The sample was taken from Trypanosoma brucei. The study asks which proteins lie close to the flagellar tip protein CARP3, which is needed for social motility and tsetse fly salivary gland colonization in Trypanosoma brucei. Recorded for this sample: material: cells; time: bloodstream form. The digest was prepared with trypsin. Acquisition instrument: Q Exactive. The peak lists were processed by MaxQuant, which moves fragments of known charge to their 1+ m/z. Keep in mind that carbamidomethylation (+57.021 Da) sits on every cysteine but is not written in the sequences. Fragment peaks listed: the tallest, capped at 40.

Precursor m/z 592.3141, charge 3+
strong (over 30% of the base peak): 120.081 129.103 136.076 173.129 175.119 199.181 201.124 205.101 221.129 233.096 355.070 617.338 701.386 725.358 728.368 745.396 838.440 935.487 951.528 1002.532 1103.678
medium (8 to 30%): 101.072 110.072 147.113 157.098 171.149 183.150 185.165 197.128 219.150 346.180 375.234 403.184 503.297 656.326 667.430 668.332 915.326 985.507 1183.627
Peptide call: no peptide assigned